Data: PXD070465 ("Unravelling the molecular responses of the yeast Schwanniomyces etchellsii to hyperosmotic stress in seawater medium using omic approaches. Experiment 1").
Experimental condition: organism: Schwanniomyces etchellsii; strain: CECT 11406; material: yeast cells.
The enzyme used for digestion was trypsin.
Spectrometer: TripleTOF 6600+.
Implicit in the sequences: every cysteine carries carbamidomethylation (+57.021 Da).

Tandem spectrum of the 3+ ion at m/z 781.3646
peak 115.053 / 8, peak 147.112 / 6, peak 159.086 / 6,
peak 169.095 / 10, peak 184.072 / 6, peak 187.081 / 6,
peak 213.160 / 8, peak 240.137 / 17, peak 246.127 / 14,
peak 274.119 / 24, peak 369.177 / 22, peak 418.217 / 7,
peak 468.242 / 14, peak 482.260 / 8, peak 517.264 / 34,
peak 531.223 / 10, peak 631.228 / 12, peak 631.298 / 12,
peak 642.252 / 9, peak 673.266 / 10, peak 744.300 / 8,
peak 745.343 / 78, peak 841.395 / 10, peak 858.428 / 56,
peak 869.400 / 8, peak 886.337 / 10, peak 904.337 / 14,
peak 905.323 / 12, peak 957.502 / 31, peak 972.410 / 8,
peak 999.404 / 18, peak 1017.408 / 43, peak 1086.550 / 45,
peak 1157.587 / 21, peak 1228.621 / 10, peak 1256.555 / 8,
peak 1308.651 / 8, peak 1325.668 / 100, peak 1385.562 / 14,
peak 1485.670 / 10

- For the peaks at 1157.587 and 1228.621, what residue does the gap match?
  It works out to 71.034, which fits alanine (A) (residue mass 71.037).

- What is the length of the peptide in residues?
  It has 22 residues.

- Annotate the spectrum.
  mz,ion
147.11,y1 +K
517.26,y5
631.30,y6 +N
745.34,y7 +N
858.43,y8 +I
957.50,y9 +V
1086.55,y10 +E
1157.59,y11 +A
1228.62,y12 +A
1325.67,y13 +P
274.12,b2 +SW
531.22,b5 +ADA
904.34,b8 +EDE
1017.41,b9 +I
1256.56,b12 +PAA
1385.56,b13 +E
841.40,y8-NH3
1308.65,y13-NH3
642.25,b6-H2O
886.34,b8-H2O
999.40,b9-H2O
246.13,a2
213.16,int VI
240.14,int PAA
369.18,int PAAE

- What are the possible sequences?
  {"SWADAEDEIPAAEVINNPDGTK": "99%"}

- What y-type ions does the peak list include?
  y1, y5, y6, y7, y8, y9, y10, y11, y12 and y13.

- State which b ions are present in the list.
  b2, b5, b8, b9, b12 and b13.